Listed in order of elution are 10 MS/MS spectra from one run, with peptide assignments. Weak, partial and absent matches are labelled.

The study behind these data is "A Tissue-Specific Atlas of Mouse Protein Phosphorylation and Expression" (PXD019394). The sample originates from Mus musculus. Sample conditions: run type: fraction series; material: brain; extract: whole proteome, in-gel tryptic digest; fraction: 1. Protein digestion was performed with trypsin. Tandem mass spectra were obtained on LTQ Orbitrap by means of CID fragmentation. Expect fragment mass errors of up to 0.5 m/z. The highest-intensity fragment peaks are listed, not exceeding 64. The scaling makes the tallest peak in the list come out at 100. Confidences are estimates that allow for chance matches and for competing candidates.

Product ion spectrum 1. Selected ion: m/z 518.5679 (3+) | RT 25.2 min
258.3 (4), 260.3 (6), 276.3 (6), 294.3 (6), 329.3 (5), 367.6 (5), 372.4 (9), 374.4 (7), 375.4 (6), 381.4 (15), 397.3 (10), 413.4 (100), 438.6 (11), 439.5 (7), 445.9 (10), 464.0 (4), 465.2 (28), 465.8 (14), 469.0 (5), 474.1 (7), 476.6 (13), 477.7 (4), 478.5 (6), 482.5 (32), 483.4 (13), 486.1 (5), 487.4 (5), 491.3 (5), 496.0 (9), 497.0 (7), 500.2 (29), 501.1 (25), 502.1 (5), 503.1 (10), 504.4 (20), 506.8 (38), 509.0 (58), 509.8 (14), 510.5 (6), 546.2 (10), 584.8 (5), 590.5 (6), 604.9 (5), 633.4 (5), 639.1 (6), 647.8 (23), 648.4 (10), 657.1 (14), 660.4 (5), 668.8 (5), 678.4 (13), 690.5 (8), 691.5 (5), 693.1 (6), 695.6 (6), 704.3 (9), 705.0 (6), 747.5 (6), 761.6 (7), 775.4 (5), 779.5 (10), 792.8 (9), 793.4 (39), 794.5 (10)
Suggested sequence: KLSGC(cam)SQDC(pam)EDLK, medium, 75%; alternatively other, very low, 25%
Measured neutral mass: 1552.682 Da
Interpreted peaks:
258.3 4 n/a
260.3 6 y2
276.3 6 n/a
294.3 6 n/a
329.3 5 b3
367.6 5 n/a
372.4 9 b7-H2O(2+)
374.4 7 n/a
375.4 6 n/a
381.4 15 b7(2+)
397.3 10 y6(2+)
413.4 100 n/a
438.6 11 b8(2+)
439.5 7 n/a
445.9 10 n/a
464.0 4 n/a
465.2 28 n/a
465.8 14 n/a
469.0 5 n/a
474.1 7 n/a
476.6 13 n/a
477.7 4 n/a
478.5 6 n/a
482.5 32 n/a
483.4 13 n/a
486.1 5 n/a
487.4 5 n/a
491.3 5 n/a
496.0 9 n/a
497.0 7 n/a
500.2 29 n/a
501.1 25 n/a
502.1 5 n/a
503.1 10 n/a
504.4 20 y4
506.8 38 n/a
509.0 58 n/a
509.8 14 n/a
510.5 6 n/a
546.2 10 b5
584.8 5 y9(2+)
590.5 6 n/a
604.9 5 n/a
633.4 5 b6
639.1 6 n/a
647.8 23 b11(2+) or y11-H2O(2+)
648.4 10 n/a
657.1 14 y11(2+)
660.4 5 y5-H2O
668.8 5 n/a
678.4 13 y5
690.5 8 n/a
691.5 5 n/a
693.1 6 n/a
695.6 6 n/a
704.3 9 b12(2+) or y12-H2O(2+)
705.0 6 n/a
747.5 6 n/a
761.6 7 n/a
775.4 5 n/a
779.5 10 n/a
792.8 9 n/a
793.4 39 y6
794.5 10 y6+i

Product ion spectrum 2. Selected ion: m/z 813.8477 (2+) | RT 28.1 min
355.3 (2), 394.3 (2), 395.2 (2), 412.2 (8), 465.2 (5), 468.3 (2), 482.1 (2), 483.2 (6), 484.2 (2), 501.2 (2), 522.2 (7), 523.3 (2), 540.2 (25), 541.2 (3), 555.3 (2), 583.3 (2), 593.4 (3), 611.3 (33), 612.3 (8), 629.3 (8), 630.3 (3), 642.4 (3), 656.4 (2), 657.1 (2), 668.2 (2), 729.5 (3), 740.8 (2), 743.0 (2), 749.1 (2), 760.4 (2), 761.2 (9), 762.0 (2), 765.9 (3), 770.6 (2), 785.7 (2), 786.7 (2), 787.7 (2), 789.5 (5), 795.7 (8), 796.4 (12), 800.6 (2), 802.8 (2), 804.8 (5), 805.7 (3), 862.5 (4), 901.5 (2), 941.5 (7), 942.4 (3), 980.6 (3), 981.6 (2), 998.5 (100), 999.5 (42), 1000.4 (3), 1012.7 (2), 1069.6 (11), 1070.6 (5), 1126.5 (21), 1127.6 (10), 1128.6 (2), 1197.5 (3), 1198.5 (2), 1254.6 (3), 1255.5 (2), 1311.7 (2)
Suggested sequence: EGEGGAGAPD(cam)SSSFSSK, medium, 75%; alternatively other, very low, 25%
Measured neutral mass: 1625.681 Da
Interpreted peaks:
355.3 2 n/a
394.3 2 n/a
395.2 2 n/a
412.2 8 b5-H2O
465.2 5 n/a
468.3 2 n/a
482.1 2 n/a
483.2 6 b6-H2O
484.2 2 b6-H2O+i
501.2 2 n/a
522.2 7 n/a
523.3 2 n/a
540.2 25 b7-H2O
541.2 3 b7-H2O+i
555.3 2 y5
583.3 2 n/a
593.4 3 n/a
611.3 33 b8-H2O
612.3 8 b8-H2O+i
629.3 8 b8
630.3 3 b8+i
642.4 3 y6
656.4 2 y14(2+)
657.1 2 n/a
668.2 2 n/a
729.5 3 y7
740.8 2 n/a
743.0 2 n/a
749.1 2 n/a
760.4 2 n/a
761.2 9 n/a
762.0 2 n/a
765.9 3 n/a
770.6 2 n/a
785.7 2 n/a
786.7 2 n/a
787.7 2 n/a
789.5 5 n/a
795.7 8 n/a
796.4 12 n/a
800.6 2 n/a
802.8 2 n/a
804.8 5 n/a
805.7 3 n/a
862.5 4 n/a
901.5 2 n/a
941.5 7 n/a
942.4 3 n/a
980.6 3 y9-H2O
981.6 2 n/a
998.5 100 y9
999.5 42 y9+i
1000.4 3 n/a
1012.7 2 n/a
1069.6 11 y10
1070.6 5 y10+i
1126.5 21 y11
1127.6 10 y11+i
1128.6 2 n/a
1197.5 3 y12
1198.5 2 y12+i
1254.6 3 y13
1255.5 2 y13+i
1311.7 2 y14

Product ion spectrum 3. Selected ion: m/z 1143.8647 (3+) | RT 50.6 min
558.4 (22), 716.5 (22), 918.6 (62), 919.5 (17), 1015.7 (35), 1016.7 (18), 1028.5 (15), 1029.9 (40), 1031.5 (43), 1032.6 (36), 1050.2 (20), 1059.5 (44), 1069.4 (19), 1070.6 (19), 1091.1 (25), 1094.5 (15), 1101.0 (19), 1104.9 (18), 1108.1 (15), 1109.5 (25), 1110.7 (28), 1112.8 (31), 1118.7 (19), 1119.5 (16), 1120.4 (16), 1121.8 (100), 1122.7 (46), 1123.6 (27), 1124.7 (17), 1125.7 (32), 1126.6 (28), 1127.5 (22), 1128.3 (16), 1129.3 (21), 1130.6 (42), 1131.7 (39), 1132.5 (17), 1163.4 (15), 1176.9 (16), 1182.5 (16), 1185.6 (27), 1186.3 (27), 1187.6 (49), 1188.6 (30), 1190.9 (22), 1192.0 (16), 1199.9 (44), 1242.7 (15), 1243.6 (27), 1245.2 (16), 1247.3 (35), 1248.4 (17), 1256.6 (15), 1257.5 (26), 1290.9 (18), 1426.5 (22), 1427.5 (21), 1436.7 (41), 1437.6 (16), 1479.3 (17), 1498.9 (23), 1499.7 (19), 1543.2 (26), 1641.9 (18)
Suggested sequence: REESPMDVDQPSPSAQDTQSIVISDGTPQGEK via the M+1 peak, low, 40%; alternatively REESPMDVDQPSPSAQ(deam)DTQSIVISDGTPQGEK, very low, 20%; alternatively REESPMDVDQPSPSAQDTQ(deam)SIVISDGTPQGEK, very low, 20%; alternatively other, very low, 20%
Species: Mus musculus; Measured neutral mass: 3428.572 Da (M+1 peak)
Interpreted peaks under the best match:
558.4 22 y5
716.5 22 y7
918.6 62 y9
919.5 17 y9+i
1015.7 35 n/a
1016.7 18 n/a
1028.5 15 n/a
1029.9 40 y20(2+)
1031.5 43 y10
1032.6 36 n/a
1050.2 20 b19(2+)
1059.5 44 b9
1069.4 19 n/a
1070.6 19 n/a
1091.1 25 n/a
1094.5 15 n/a
1101.0 19 n/a
1104.9 18 n/a
1108.1 15 n/a
1109.5 25 n/a
1110.7 28 n/a
1112.8 31 n/a
1118.7 19 n/a
1119.5 16 n/a
1120.4 16 n/a
1121.8 100 y22(2+)
1122.7 46 n/a
1123.6 27 n/a
1124.7 17 n/a
1125.7 32 n/a
1126.6 28 n/a
1127.5 22 n/a
1128.3 16 n/a
1129.3 21 n/a
1130.6 42 y11
1131.7 39 n/a
1132.5 17 n/a
1163.4 15 n/a
1176.9 16 n/a
1182.5 16 n/a
1185.6 27 y23(2+)
1186.3 27 n/a
1187.6 49 b10
1188.6 30 b10+i
1190.9 22 n/a
1192.0 16 n/a
1199.9 44 b22(2+)
1242.7 15 n/a
1243.6 27 y12
1245.2 16 n/a
1247.3 35 b23-H2O(2+)
1248.4 17 n/a
1256.6 15 n/a
1257.5 26 n/a
1290.9 18 n/a
1426.5 22 n/a
1427.5 21 n/a
1436.7 41 n/a
1437.6 16 n/a
1479.3 17 n/a
1498.9 23 n/a
1499.7 19 n/a
1543.2 26 n/a
1641.9 18 b31(2+)

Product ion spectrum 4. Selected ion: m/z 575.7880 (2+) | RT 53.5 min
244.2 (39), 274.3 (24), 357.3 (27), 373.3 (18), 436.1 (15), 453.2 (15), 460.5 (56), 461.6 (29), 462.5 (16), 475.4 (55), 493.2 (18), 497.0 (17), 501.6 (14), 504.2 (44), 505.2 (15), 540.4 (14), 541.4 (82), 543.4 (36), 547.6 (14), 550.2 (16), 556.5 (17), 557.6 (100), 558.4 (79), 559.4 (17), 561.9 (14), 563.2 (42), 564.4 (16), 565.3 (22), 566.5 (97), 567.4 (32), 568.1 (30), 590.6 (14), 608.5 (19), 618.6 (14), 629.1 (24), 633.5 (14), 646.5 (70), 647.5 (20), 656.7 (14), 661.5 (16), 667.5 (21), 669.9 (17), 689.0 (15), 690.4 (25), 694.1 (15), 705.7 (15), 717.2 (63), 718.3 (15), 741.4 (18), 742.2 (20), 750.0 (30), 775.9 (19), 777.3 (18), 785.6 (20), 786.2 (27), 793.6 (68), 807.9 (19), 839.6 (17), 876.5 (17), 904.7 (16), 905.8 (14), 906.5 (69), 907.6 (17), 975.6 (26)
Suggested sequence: DQLM(ox)WSVVR via the M+1 peak, high, 99%
Monoisotopic mass: 1148.5648 Da; Share of listed intensity explained: 34%; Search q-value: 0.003; Species: Mus musculus; Measured neutral mass: 1149.561 Da (M+1 peak)
Interpreted peaks:
244.2 39 b2
274.3 24 y2
357.3 27 b3
373.3 18 y3
436.1 15 n/a
453.2 15 n/a
460.5 56 y4
461.6 29 n/a
462.5 16 n/a
475.4 55 n/a
493.2 18 n/a
497.0 17 n/a
501.6 14 n/a
504.2 44 b4
505.2 15 b4+i
540.4 14 n/a
541.4 82 n/a
543.4 36 n/a
547.6 14 n/a
550.2 16 n/a
556.5 17 n/a
557.6 100 n/a
558.4 79 n/a
559.4 17 n/a
561.9 14 n/a
563.2 42 n/a
564.4 16 n/a
565.3 22 n/a
566.5 97 prec-H2O(2+)
567.4 32 n/a
568.1 30 n/a
590.6 14 n/a
608.5 19 n/a
618.6 14 n/a
629.1 24 n/a
633.5 14 n/a
646.5 70 y5
647.5 20 y5+i
656.7 14 n/a
661.5 16 n/a
667.5 21 n/a
669.9 17 n/a
689.0 15 n/a
690.4 25 b5
694.1 15 n/a
705.7 15 n/a
717.2 63 n/a
718.3 15 n/a
741.4 18 n/a
742.2 20 n/a
750.0 30 n/a
775.9 19 n/a
777.3 18 n/a
785.6 20 n/a
786.2 27 n/a
793.6 68 y6
807.9 19 n/a
839.6 17 n/a
876.5 17 b7
904.7 16 n/a
905.8 14 n/a
906.5 69 y7
907.6 17 y7+i
975.6 26 b8

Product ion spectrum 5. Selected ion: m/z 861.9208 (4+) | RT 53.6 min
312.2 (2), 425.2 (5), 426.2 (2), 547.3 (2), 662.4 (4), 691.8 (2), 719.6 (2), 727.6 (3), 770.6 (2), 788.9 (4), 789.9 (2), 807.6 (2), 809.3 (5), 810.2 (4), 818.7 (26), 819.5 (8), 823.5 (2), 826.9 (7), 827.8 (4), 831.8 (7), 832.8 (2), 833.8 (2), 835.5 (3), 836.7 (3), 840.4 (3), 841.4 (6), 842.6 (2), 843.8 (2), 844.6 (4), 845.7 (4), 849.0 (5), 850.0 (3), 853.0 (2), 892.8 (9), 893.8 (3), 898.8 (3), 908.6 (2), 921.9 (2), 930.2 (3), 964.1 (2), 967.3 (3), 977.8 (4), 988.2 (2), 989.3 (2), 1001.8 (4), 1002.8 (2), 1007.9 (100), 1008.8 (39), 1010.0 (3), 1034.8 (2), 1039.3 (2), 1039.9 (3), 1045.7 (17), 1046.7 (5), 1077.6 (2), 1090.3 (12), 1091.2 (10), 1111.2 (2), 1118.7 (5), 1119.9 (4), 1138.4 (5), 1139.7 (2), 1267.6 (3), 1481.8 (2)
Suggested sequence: not identified
Measured neutral mass: 3443.654 Da

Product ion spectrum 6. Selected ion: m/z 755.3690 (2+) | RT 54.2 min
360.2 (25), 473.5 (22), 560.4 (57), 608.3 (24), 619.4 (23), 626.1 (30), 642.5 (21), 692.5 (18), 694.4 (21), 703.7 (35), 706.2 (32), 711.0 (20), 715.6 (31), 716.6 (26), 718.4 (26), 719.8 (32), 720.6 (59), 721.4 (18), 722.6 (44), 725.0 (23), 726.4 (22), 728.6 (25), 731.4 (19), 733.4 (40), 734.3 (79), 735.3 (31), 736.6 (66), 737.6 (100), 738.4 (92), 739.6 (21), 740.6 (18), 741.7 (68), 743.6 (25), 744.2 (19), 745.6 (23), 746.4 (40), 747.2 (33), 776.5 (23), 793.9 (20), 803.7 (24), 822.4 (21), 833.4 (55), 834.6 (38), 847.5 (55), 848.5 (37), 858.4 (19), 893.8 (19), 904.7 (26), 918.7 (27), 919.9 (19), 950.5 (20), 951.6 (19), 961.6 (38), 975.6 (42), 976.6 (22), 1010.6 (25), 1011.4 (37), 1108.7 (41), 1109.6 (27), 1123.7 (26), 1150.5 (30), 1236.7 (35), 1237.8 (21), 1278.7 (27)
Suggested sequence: VC(cam)QFGALC(pam)SLQGR, medium, 75%; alternatively other, very low, 25%
Measured neutral mass: 1508.723 Da
Interpreted peaks:
360.2 25 y3 or a3
473.5 22 y4
560.4 57 y5
608.3 24 n/a
619.4 23 n/a
626.1 30 y11(2+)
642.5 21 n/a
692.5 18 n/a
694.4 21 n/a
703.7 35 n/a
706.2 32 y12(2+)
711.0 20 n/a
715.6 31 n/a
716.6 26 n/a
718.4 26 n/a
719.8 32 n/a
720.6 59 n/a
721.4 18 n/a
722.6 44 n/a
725.0 23 n/a
726.4 22 n/a
728.6 25 n/a
731.4 19 n/a
733.4 40 n/a
734.3 79 y6
735.3 31 y6+i
736.6 66 n/a
737.6 100 n/a
738.4 92 n/a
739.6 21 n/a
740.6 18 n/a
741.7 68 n/a
743.6 25 n/a
744.2 19 n/a
745.6 23 n/a
746.4 40 prec-H2O(2+)
747.2 33 n/a
776.5 23 b7
793.9 20 n/a
803.7 24 n/a
822.4 21 n/a
833.4 55 n/a
834.6 38 n/a
847.5 55 y7
848.5 37 y7+i
858.4 19 n/a
893.8 19 n/a
904.7 26 n/a
918.7 27 y8
919.9 19 y8+i
950.5 20 b8
951.6 19 n/a
961.6 38 n/a
975.6 42 y9
976.6 22 y9+i
1010.6 25 n/a
1011.4 37 n/a
1108.7 41 n/a
1109.6 27 n/a
1123.7 26 n/a
1150.5 30 b10
1236.7 35 n/a
1237.8 21 n/a
1278.7 27 b11

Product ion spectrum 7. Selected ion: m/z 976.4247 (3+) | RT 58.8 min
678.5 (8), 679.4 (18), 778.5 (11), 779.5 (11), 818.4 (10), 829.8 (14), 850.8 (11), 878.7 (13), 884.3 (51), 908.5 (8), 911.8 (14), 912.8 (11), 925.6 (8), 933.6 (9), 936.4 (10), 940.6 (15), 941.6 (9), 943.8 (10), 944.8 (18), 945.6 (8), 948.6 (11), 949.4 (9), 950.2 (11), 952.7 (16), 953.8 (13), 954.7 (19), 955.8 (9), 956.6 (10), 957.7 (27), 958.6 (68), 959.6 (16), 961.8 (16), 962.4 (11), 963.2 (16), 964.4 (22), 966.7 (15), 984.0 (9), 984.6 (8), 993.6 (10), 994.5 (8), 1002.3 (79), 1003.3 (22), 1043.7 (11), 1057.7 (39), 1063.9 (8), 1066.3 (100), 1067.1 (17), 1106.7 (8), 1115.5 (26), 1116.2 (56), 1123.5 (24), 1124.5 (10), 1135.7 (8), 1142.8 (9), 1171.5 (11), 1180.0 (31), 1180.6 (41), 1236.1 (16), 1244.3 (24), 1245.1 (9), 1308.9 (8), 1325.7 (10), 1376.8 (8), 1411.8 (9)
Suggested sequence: EFYQEVQSC(cam)TADLGITADSSNHPDN(deam)K, very low, 30%; alternatively EFYQEVQSC(cam)TADLGITADSSN(deam)HPDNK, very low, 30%; alternatively EFYQEVQSC(cam)TADLGITADSSNHPDNK via the M+1 peak, very low, 10%; alternatively EFYQEVQ(deam)SC(cam)TADLGITADSSNHPDNK, very low, 10%; alternatively other, very low, 20%
Species: Mus musculus; Measured neutral mass: 2926.252 Da
Interpreted peaks under the best match:
678.5 8 n/a
679.4 18 n/a
778.5 11 n/a
779.5 11 n/a
818.4 10 n/a
829.8 14 n/a
850.8 11 n/a
878.7 13 n/a
884.3 51 n/a
908.5 8 n/a
911.8 14 n/a
912.8 11 n/a
925.6 8 n/a
933.6 9 n/a
936.4 10 n/a
940.6 15 n/a
941.6 9 n/a
943.8 10 n/a
944.8 18 n/a
945.6 8 n/a
948.6 11 n/a
949.4 9 n/a
950.2 11 n/a
952.7 16 n/a
953.8 13 n/a
954.7 19 n/a
955.8 9 n/a
956.6 10 n/a
957.7 27 b17(2+)
958.6 68 y18(2+)
959.6 16 n/a
961.8 16 n/a
962.4 11 n/a
963.2 16 n/a
964.4 22 n/a
966.7 15 n/a
984.0 9 n/a
984.6 8 n/a
993.6 10 n/a
994.5 8 n/a
1002.3 79 y19(2+)
1003.3 22 n/a
1043.7 11 n/a
1057.7 39 n/a
1063.9 8 n/a
1066.3 100 y20(2+)
1067.1 17 n/a
1106.7 8 n/a
1115.5 26 n/a
1116.2 56 y21(2+)
1123.5 24 n/a
1124.5 10 n/a
1135.7 8 n/a
1142.8 9 n/a
1171.5 11 b9
1180.0 31 n/a
1180.6 41 y22(2+)
1236.1 16 n/a
1244.3 24 n/a
1245.1 9 n/a
1308.9 8 n/a
1325.7 10 n/a
1376.8 8 n/a
1411.8 9 n/a

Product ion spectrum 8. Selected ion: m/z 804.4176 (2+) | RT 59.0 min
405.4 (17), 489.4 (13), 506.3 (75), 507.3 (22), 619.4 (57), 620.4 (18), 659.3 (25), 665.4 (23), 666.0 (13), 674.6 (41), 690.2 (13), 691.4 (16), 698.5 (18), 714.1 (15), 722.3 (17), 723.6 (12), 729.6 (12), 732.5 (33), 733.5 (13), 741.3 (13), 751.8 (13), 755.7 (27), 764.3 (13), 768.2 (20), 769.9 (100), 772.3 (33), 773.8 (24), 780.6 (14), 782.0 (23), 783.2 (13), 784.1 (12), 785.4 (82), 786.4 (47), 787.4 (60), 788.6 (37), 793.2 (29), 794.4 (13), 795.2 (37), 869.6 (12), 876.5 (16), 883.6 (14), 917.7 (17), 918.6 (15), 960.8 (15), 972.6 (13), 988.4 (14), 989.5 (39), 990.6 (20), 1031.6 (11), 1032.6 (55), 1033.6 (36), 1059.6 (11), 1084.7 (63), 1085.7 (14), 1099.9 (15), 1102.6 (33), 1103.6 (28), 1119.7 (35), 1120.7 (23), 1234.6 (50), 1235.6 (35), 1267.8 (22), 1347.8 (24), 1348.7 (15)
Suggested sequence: FLIDSN(deam)GQIITTER, fairly high, 90%; alternatively FLIDSNGQ(deam)IITTER, very low, 10%
Monoisotopic mass: 1606.8203 Da; Share of listed intensity explained: 45%; Species: Mus musculus; Measured neutral mass: 1606.821 Da
Interpreted peaks under the best match:
405.4 17 y3
489.4 13 b4
506.3 75 y4
507.3 22 y4+i
619.4 57 y5
620.4 18 y5+i
659.3 25 n/a
665.4 23 n/a
666.0 13 n/a
674.6 41 y12(2+)
690.2 13 n/a
691.4 16 b6
698.5 18 n/a
714.1 15 n/a
722.3 17 n/a
723.6 12 n/a
729.6 12 n/a
732.5 33 y6
733.5 13 y6+i
741.3 13 n/a
751.8 13 n/a
755.7 27 n/a
764.3 13 n/a
768.2 20 n/a
769.9 100 n/a
772.3 33 n/a
773.8 24 n/a
780.6 14 n/a
782.0 23 n/a
783.2 13 n/a
784.1 12 n/a
785.4 82 n/a
786.4 47 n/a
787.4 60 n/a
788.6 37 n/a
793.2 29 n/a
794.4 13 n/a
795.2 37 prec-H2O(2+)
869.6 12 n/a
876.5 16 b8
883.6 14 n/a
917.7 17 n/a
918.6 15 n/a
960.8 15 n/a
972.6 13 b9-NH3
988.4 14 n/a
989.5 39 b9
990.6 20 b9+i
1031.6 11 n/a
1032.6 55 y9
1033.6 36 y9+i
1059.6 11 n/a
1084.7 63 n/a
1085.7 14 n/a
1099.9 15 n/a
1102.6 33 b10
1103.6 28 b10+i
1119.7 35 y10
1120.7 23 y10+i
1234.6 50 y11
1235.6 35 y11+i
1267.8 22 n/a
1347.8 24 y12
1348.7 15 y12+i

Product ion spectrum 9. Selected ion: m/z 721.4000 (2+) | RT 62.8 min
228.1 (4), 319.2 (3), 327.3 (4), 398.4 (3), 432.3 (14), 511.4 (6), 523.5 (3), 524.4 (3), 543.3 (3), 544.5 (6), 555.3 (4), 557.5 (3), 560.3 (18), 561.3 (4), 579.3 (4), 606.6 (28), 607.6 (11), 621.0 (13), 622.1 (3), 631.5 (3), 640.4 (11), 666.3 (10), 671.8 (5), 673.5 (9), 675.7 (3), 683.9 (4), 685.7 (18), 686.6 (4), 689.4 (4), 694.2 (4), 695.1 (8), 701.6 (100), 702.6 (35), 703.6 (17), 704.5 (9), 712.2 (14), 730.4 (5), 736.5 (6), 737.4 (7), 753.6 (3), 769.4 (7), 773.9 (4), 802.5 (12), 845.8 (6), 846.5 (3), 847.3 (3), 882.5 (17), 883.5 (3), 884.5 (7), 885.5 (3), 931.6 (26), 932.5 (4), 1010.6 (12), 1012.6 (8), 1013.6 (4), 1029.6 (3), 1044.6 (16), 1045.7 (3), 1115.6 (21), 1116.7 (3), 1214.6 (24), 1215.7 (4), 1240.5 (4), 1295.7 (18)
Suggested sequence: VQVALEELQD(cam)LK, medium, 70%; alternatively other, very low, 30%
Measured neutral mass: 1440.785 Da
Interpreted peaks:
228.1 4 b2
319.2 3 n/a
327.3 4 b3
398.4 3 b4
432.3 14 y3
511.4 6 b5
523.5 3 n/a
524.4 3 n/a
543.3 3 y4-NH3
544.5 6 n/a
555.3 4 n/a
557.5 3 n/a
560.3 18 y4
561.3 4 y4+i
579.3 4 n/a
606.6 28 n/a
607.6 11 n/a
621.0 13 n/a
622.1 3 n/a
631.5 3 n/a
640.4 11 b6
666.3 10 n/a
671.8 5 n/a
673.5 9 y5
675.7 3 n/a
683.9 4 n/a
685.7 18 n/a
686.6 4 n/a
689.4 4 n/a
694.2 4 n/a
695.1 8 n/a
701.6 100 n/a
702.6 35 n/a
703.6 17 n/a
704.5 9 n/a
712.2 14 prec-H2O(2+)
730.4 5 n/a
736.5 6 n/a
737.4 7 n/a
753.6 3 n/a
769.4 7 b7
773.9 4 n/a
802.5 12 y6
845.8 6 n/a
846.5 3 n/a
847.3 3 n/a
882.5 17 b8
883.5 3 b8+i
884.5 7 n/a
885.5 3 n/a
931.6 26 y7
932.5 4 y7+i
1010.6 12 b9
1012.6 8 n/a
1013.6 4 n/a
1029.6 3 n/a
1044.6 16 y8
1045.7 3 y8+i
1115.6 21 y9
1116.7 3 y9+i
1214.6 24 y10
1215.7 4 y10+i
1240.5 4 n/a
1295.7 18 b11

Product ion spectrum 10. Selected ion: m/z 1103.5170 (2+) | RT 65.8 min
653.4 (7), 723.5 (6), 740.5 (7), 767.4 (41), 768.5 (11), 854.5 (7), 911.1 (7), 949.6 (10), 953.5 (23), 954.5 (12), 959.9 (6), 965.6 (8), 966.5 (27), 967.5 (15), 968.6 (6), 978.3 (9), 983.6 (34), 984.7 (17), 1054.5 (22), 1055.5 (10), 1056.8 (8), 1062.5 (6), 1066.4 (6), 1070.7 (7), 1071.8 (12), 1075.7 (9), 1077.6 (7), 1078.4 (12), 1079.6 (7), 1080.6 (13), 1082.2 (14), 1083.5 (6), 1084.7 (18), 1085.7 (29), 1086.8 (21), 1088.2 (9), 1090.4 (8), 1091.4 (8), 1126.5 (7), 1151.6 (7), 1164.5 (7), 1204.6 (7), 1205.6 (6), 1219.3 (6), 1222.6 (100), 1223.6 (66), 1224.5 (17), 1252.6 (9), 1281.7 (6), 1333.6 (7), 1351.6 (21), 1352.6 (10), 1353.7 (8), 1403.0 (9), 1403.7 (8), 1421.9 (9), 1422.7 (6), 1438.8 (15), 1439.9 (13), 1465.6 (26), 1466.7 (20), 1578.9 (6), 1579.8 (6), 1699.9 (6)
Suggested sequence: GLVDQNLNEPATWNFTDDR via the M+1 peak, high, 99%
Monoisotopic mass: 2204.0134 Da; Share of listed intensity explained: 66%; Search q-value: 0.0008; Species: Mus musculus; Measured neutral mass: 2205.019 Da (M+1 peak)
Interpreted peaks:
653.4 7 y5
723.5 6 b7-NH3
740.5 7 b7
767.4 41 y6
768.5 11 y6+i
854.5 7 b8
911.1 7 y15(2+)
949.6 10 n/a
953.5 23 y7
954.5 12 y7+i
959.9 6 n/a
965.6 8 b9-H2O
966.5 27 b9-NH3
967.5 15 b9-NH3+i
968.6 6 n/a
978.3 9 n/a
983.6 34 b9
984.7 17 b9+i
1054.5 22 y8
1055.5 10 y8+i
1056.8 8 n/a
1062.5 6 b10-H2O
1066.4 6 n/a
1070.7 7 n/a
1071.8 12 n/a
1075.7 9 n/a
1077.6 7 n/a
1078.4 12 n/a
1079.6 7 n/a
1080.6 13 b10
1082.2 14 n/a
1083.5 6 n/a
1084.7 18 n/a
1085.7 29 n/a
1086.8 21 n/a
1088.2 9 n/a
1090.4 8 n/a
1091.4 8 n/a
1126.5 7 n/a
1151.6 7 b11
1164.5 7 n/a
1204.6 7 y10-H2O
1205.6 6 n/a
1219.3 6 n/a
1222.6 100 y10
1223.6 66 y10+i
1224.5 17 n/a
1252.6 9 b12
1281.7 6 n/a
1333.6 7 y11-H2O
1351.6 21 y11
1352.6 10 y11+i
1353.7 8 n/a
1403.0 9 n/a
1403.7 8 n/a
1421.9 9 n/a
1422.7 6 n/a
1438.8 15 b13
1439.9 13 b13+i
1465.6 26 y12
1466.7 20 y12+i
1578.9 6 y13
1579.8 6 y13+i
1699.9 6 b15